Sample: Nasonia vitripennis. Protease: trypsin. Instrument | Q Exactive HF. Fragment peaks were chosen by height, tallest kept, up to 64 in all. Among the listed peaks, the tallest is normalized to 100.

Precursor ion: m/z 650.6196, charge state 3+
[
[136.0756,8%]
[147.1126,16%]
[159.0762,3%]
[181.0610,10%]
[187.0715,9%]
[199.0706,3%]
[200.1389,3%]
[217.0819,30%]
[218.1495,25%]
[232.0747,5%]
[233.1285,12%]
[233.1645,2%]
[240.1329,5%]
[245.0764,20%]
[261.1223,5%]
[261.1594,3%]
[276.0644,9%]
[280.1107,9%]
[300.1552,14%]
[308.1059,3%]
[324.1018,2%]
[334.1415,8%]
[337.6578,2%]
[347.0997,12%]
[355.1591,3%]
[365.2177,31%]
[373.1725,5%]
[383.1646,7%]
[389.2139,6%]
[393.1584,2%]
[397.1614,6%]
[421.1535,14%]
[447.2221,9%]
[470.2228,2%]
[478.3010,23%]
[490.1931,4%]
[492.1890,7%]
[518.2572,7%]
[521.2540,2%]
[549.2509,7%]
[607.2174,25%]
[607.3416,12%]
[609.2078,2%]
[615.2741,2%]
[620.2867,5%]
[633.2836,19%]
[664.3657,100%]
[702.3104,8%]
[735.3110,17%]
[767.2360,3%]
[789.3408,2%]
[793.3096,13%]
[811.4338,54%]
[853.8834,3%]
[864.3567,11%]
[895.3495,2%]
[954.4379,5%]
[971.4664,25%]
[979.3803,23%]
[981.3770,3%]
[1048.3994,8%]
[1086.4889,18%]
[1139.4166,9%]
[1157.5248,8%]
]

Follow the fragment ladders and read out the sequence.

Precursor (3+) at m/z 650.6196: neutral mass 1948.837 Da.

y series, read from the C-terminus, beginning at water plus a proton (19.018):
y1 147.1126: +128.0948 = K
y2 218.1495: +71.0369 = A
y3 365.2177: +147.0682 = F
y4 478.3010: +113.0833 = L/I
y5 607.3416: +129.0406 = E
y6 664.3657: +57.0241 = G
y7 811.4338: +147.0681 = F
y8 971.4664: +160.0326 = C(+57.02)
y9 1086.4889: +115.0225 = D
y10 1157.5248: +71.0359 = A
Remaining mass between the last y ion and MH+: 792.32 = a gap, not read here

In the b series, reading runs from the N-terminus and begins at a proton (1.007):
b2 245.0764: +244.0691 = a gap that may be D + E, or M(+15.99) + P (this step gives no order)
b3 373.1725: +128.0961 = K
b4 470.2228: +97.0503 = P
b5 633.2836: +163.0608 = Y
b6 793.3096: +160.0260 = C(+57.02)
b7 864.3567: +71.0471 = A
b8 979.3803: +115.0236 = D
b9 1139.4166: +160.0363 = C(+57.02)

What the steps support is <gap 244.0691>KPYC(cam)ADC(cam)FGELFAK; they leave the rest open. I and L are not distinguished.

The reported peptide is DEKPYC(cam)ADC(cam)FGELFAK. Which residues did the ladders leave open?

244.0691 = DE (calculated 244.070)
Total: 1948.834 Da calculated, 1948.837 Da from the precursor.

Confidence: 99%
Ions assigned: Imm-Y 136.08, y1 147.11, AD-CO internal 159.08, AD internal 187.07, y2-H2O 200.14, a2 217.08, y2 218.15, C(cam)A internal 232.07, PY-CO internal 233.13, LF-CO internal 233.16, b2 245.08, PY internal 261.12, LF internal 261.16, DC(cam) internal 276.06, C(cam)F-CO internal 280.11, GEL internal 300.16, C(cam)F internal 308.11, YC(cam) internal 324.10, FGE internal 334.14, C(cam)AD internal 347.10, b3-H2O 355.16, y3 365.22, b3 373.17, b6++ 397.16, PYC(cam) internal 421.15, FGEL internal 447.22, b4 470.22, y4 478.30, b8++ 490.19, PYC(cam)A internal 492.19, EKPY internal 518.26, KPYC(cam) internal 549.25, PYC(cam)AD internal 607.22, y5 607.34, b5-H2O 615.27, b5 633.28, y6 664.37, y13++ 789.34, b6 793.31, y7 811.43, b7 864.36, y8-NH3 954.44, y8 971.47, b8 979.38, y9 1086.49, b9 1139.42, y10 1157.52